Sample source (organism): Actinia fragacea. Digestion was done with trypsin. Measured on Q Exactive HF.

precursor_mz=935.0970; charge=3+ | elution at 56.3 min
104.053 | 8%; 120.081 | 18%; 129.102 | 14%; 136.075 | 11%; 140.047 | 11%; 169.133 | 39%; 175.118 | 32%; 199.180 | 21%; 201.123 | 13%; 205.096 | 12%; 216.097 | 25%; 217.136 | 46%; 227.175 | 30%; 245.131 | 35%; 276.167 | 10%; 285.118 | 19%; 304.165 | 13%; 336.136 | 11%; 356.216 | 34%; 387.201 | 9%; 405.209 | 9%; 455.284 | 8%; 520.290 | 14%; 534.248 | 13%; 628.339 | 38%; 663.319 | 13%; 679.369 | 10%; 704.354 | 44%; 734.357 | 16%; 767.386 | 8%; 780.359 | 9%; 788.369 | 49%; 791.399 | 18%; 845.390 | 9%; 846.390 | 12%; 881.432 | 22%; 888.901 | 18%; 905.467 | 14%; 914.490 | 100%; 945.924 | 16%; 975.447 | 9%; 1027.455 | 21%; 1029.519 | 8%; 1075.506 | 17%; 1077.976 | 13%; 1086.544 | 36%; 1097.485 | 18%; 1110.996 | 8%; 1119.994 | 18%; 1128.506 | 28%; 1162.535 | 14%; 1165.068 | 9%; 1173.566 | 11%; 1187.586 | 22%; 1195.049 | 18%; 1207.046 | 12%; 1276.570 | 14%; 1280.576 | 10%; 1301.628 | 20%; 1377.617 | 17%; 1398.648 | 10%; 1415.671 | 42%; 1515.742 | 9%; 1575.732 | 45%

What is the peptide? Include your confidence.
LMFGVTTYNSNPTTNSGHFASC(cam)LQR, fairly high

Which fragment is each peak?
* 104.053 = Imm-M
* 120.081 = Imm-F
* 136.075 = Imm-Y
* 175.118 = y1
* 217.136 = a2
* 245.131 = b2
* 304.165 = int. FGV
* 336.136 = int. MFG
* 405.209 = int. FGVT
* 663.319 = y5
* 734.357 = y6
* 788.369 = y14^2
* 845.390 = y15^2
* 881.432 = y7
* 888.901 = y16^2
* 945.924 = y17^2
* 1027.455 = y18^2
* 1075.506 = y9
* 1077.976 = y19^2
* 1097.485 = b10-NH3
* 1119.994 = y20-NH3^2
* 1128.506 = y20^2
* 1162.535 = y10
* 1276.570 = y11
* 1377.617 = y12
* 1575.732 = y14